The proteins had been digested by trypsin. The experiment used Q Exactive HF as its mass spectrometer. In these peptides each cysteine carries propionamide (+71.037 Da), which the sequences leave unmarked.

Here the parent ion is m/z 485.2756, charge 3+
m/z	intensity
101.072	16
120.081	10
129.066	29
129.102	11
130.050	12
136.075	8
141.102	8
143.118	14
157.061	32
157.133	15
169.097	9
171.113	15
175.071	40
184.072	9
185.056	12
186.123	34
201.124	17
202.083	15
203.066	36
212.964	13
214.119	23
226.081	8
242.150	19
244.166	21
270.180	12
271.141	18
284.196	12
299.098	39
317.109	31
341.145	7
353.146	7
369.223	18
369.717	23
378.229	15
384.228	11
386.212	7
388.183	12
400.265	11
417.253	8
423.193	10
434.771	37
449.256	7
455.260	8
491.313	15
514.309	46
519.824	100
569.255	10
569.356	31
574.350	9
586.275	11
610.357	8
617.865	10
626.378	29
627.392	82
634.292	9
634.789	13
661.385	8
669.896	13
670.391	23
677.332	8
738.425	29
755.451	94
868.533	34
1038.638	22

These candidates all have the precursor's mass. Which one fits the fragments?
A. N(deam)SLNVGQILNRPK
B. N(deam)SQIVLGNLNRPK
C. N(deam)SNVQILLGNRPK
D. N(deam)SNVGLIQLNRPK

D, i.e. N(deam)SNVGLIQLNRPK.

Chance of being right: 0.90
Lower-ranked matches: NSN(deam)VGLIQLNRPK (prob. 0.10)
Assigned peaks (first sequence): 244.166 = y2 | 400.265 = y3 | 514.309 = y4 | 627.392 = y5 | 755.451 = y6 | 378.229 = y6^2 | 868.533 = y7 | 434.771 = y7^2 | 491.313 = y8^2 | 1038.638 = y9 | 519.824 = y9^2 | 569.356 = y10^2 | 626.378 = y11^2 | 669.896 = y12^2 | 203.066 = b2 | 317.109 = b3 | 129.102 = y1-H2O | 738.425 = y6-NH3 | 369.717 = y6-NH3^2 | 617.865 = y11-NH3^2 | 661.385 = y12-NH3^2 | 185.056 = b2-H2O | 299.098 = b3-H2O | 569.255 = b6-NH3 | 175.071 = a2 | 143.118 = int. GL-CO | 171.113 = int. GL | 184.072 = int. SN-H2O | 186.123 = int. NV-CO | 202.083 = int. SN | 214.119 = int. NV | 242.150 = int. IQ | 270.180 = int. VGL | 271.141 = int. NVG | 284.196 = int. GLI | 101.072 = imm Q